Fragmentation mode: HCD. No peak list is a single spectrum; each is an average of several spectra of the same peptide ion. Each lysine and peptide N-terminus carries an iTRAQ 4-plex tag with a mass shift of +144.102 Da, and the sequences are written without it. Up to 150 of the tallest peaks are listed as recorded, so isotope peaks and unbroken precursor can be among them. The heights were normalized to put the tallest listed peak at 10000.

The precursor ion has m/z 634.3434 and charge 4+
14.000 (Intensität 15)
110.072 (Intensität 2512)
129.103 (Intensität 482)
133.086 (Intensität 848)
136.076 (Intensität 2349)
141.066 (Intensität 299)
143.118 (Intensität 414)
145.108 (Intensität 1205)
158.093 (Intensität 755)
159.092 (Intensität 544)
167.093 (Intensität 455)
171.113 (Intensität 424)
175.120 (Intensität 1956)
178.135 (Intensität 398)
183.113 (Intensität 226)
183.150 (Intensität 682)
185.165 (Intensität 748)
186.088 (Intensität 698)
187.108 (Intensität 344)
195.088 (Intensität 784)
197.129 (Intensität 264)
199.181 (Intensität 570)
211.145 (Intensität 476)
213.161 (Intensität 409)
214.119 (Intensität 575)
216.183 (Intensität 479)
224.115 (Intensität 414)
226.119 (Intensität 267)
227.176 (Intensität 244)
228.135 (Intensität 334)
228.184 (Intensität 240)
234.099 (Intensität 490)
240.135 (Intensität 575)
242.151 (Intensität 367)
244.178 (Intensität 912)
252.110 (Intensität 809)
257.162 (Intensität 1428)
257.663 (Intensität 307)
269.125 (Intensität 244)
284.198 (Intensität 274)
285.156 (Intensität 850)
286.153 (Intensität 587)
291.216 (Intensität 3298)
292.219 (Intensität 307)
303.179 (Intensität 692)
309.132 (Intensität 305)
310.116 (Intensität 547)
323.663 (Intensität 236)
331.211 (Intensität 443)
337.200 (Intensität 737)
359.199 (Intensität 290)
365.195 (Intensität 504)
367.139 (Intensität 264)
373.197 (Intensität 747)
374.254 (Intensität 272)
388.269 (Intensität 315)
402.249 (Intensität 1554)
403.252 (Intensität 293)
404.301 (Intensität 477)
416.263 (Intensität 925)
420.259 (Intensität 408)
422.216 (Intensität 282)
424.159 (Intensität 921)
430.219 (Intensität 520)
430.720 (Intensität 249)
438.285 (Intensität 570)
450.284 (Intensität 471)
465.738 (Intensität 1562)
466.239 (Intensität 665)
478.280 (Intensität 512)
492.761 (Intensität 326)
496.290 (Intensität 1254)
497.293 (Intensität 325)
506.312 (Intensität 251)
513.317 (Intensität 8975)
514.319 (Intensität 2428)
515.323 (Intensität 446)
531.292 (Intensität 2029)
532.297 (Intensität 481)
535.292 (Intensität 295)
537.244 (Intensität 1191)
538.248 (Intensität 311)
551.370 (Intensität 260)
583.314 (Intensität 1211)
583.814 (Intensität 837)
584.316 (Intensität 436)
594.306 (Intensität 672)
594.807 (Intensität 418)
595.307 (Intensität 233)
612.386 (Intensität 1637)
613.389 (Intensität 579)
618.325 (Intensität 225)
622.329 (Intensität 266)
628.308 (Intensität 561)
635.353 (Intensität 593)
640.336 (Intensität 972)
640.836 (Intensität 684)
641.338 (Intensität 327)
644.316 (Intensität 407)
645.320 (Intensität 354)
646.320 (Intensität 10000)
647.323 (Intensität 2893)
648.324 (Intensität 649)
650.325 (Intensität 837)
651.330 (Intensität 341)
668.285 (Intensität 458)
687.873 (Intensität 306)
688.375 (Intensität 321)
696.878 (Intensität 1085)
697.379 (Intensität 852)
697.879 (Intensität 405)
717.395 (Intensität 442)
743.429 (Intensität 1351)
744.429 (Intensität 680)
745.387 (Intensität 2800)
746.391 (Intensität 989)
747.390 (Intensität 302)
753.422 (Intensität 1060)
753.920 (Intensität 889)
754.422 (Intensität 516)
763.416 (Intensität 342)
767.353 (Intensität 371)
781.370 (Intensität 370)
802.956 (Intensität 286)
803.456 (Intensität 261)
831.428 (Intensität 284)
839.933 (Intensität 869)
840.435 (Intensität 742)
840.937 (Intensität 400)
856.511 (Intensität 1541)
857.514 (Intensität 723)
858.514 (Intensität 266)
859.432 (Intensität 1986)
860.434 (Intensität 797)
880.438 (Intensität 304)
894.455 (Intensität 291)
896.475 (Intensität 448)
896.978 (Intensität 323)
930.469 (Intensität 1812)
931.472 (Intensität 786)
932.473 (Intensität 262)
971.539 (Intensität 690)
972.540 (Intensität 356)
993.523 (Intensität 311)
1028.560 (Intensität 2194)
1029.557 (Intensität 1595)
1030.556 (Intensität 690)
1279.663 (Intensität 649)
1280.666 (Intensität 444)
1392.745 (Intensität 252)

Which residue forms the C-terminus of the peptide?
R (arginine).

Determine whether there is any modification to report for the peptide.
No, none.

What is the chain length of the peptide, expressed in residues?
23 residues in total.

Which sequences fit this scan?
VSAEDVNAVILGGHGDLMVPLQR
Confidence in the match: 0.99

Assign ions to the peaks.
110.072 H immonium
143.118 int(AV-CO)
145.108 intact tag
158.093 y1-NH3
167.093 int(GH-CO)
171.113 int(AV)
175.120 y1
183.150 int(PL-CO)
185.165 int(VI-CO)
186.088 int(NA)
195.088 int(GH)
197.129 int(VP)
199.181 int(IL-CO)
211.145 int(PL)
213.161 int(VI)
214.119 int(VN)
216.183 a1
227.176 int(IL)
228.135 int(LGG)
242.151 int(LQ)
244.178 b1
252.110 int(GGH)
257.162 y4^2
257.663 y4^2 13C
284.198 int(AVI)
285.156 int(VNA)
286.153 y2-NH3
303.179 y2
309.132 int(GGHG)
310.116 int(HGD)
331.211 b2
365.195 int(LGGH)
367.139 int(GHGD)
374.254 a3
402.249 b3
403.252 b3 13C
416.263 y3
496.290 y4-NH3
497.293 y4-NH3 13C
513.317 y4
514.319 y4 13C
515.323 y4 13C2
531.292 b4
532.297 b4 13C
583.314 y10^2
583.814 y10^2 13C
584.316 y10^2 13C2
612.386 y5
613.389 y5 13C
618.325 a5
628.308 b5-H2O
640.336 y12^2
640.836 y12^2 13C
641.338 y12^2 13C2
646.320 b5
647.323 b5 13C
648.324 b5 13C2
687.873 y13-H2O^2
688.375 y13-H2O^2 13C
696.878 y13^2
697.379 y13^2 13C
697.879 y13^2 13C2
717.395 a6
743.429 y6
744.429 y6 13C
745.387 b6
746.391 b6 13C
747.390 b6 13C2
753.422 y14^2
753.920 y14^2 13C
754.422 y14^2 13C2
802.956 y15^2
803.456 y15^2 13C
831.428 a7
839.933 b16^2
840.435 b16^2 13C
840.937 b16^2 13C2
856.511 y7
857.514 y7 13C
858.514 y7 13C2
859.432 b7
860.434 b7 13C
896.475 b17^2
896.978 b17^2 13C
930.469 b8
931.472 b8 13C
932.473 b8 13C2
971.539 y8
972.540 y8 13C
1028.560 y9
1029.557 y9 13C
1030.556 y9 13C2
1279.663 y12
1280.666 y12 13C
1392.745 y13

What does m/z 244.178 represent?
m/z 244.178 is assigned as b1, that is, the first residue (V), charge 1+.